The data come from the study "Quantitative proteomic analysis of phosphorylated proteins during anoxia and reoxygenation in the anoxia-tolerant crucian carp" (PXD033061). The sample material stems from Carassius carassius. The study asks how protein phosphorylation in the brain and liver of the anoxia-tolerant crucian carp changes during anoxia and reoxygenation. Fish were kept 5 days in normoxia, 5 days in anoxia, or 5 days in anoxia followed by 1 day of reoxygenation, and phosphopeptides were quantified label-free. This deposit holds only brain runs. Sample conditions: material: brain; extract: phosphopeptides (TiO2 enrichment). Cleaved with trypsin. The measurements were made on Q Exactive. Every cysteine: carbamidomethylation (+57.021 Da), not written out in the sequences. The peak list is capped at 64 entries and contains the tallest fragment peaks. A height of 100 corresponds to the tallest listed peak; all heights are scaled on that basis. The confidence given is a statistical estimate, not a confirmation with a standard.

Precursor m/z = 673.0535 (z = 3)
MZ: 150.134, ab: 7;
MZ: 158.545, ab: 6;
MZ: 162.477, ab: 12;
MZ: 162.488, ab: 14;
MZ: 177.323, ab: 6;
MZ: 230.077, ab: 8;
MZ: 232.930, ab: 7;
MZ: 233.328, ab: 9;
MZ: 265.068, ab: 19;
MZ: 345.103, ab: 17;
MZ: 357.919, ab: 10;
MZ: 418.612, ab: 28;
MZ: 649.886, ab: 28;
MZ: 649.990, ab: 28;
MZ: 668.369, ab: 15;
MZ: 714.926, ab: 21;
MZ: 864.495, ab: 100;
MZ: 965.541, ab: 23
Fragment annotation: y(6) at 668.369, y(8) at 864.495, y(9) at 965.541
Leading candidate: QTAGIIGVVNVTPVPGELPR
How sure: 0.60
Competing matches: none found